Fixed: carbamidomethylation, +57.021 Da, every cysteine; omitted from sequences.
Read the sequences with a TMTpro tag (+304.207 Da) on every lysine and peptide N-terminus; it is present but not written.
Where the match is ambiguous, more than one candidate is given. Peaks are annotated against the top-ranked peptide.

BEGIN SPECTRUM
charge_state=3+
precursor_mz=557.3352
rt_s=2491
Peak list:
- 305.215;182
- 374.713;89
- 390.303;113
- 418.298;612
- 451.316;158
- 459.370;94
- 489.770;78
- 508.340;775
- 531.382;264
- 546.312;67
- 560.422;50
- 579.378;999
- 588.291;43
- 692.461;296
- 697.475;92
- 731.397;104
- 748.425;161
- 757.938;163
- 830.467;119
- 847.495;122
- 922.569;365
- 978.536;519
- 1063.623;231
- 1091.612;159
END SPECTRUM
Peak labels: tag ion at 305.215 | b4²⁺ at 374.713 | y1 at 451.316 | b6²⁺ at 489.770 | y2 at 508.340 | b7²⁺ at 546.312 | y3 at 579.378 | y4 at 692.461 | b4-NH3 at 731.397 | b4 at 748.425 | b5-NH3 at 830.467 | b5 at 847.495 | y6 at 922.569 | b6 at 978.536 | a7 at 1063.623 | b7 at 1091.612
Shortlist:
1. RATDVMIAGK 99%
Modifications: only the fixed ones
Molecular formula: C60[13C]14H130N16[15N]4O20S
Monoisotopic mass: 1668.9842 Da
Share of listed intensity explained: 76%
Cleavages seen: 6 of 9
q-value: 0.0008
Protein match: Adenosylhomocysteinase (AHCY, P23526)
Protein positions: 205-214
Species: Homo sapiens
Precursor neutral mass: 1668.984 Da
Stretches of unproven order: R1-D4

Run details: The material is from Homo sapiens. Recorded for this sample: run type: fraction series; extract: whole proteome (no phospho-enrichment); tmt channels: vehicle (DMSO) or ALK inhibitor (AL1), monoculture or coculture with fibroblasts, 4 replicates each; fraction: 18. Protease used: trypsin. Which instrument? Q Exactive.